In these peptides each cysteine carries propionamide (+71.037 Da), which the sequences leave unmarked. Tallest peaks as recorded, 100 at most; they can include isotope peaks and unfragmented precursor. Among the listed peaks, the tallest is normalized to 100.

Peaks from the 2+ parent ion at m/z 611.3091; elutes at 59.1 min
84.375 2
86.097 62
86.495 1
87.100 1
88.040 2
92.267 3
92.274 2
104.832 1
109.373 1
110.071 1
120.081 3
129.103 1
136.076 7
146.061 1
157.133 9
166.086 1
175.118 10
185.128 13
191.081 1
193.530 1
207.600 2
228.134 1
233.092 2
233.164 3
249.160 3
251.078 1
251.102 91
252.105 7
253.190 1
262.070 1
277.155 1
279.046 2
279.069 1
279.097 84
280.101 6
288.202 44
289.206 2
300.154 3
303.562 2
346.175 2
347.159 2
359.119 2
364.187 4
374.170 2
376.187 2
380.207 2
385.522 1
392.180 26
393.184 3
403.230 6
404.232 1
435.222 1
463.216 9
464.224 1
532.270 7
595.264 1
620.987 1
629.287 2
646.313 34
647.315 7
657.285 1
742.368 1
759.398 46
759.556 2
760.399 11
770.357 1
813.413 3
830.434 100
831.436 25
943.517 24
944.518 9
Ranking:
1. DYIALNEDLR [70%]
2. DYLALNEDLR [30%]
The sequence fits with Ile and with Leu.
Peak identities under the best match: 175.118 y(1) +R, 288.202 y(2) +L, 403.230 y(3) +D, 532.270 y(4) +E, 646.313 y(5) +N, 759.398 y(6) +L, 830.434 y(7) +A, 943.517 y(8) +I, 279.097 b(2) +DY, 392.180 b(3) +I, 463.216 b(4) +A, 629.287 y(5)-NH3, 742.368 y(6)-NH3, 813.413 y(7)-NH3, 374.170 b(3)-H2O, 88.040 a(1), 251.102 a(2), 364.187 a(3), 435.222 a(4), 157.133 int(IA-CO), 185.128 int(IA), 228.134 int(LN), 249.160 int(YI-CO), 277.155 int(YI), 359.119 int(NED), 86.097 imm L/I, 136.076 imm Y, 87.100 imm L/I+i, 252.105 a(2)+i, 280.101 b(2)+i, 289.206 y(2)+i, 393.184 b(3)+i, 404.232 y(3)+i, 647.315 y(5)+i, 760.399 y(6)+i, 831.436 y(7)+i, 944.518 y(8)+i

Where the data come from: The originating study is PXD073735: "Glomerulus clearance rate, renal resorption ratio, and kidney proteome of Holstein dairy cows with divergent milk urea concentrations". Species: Bos taurus. Conditions of this sample: strain: German Holstein; material: kidney cortex and medulla; medium: total mixed ration, 15% crude protein. The proteins underwent trypsin digestion. The spectra were recorded on Q Exactive HF.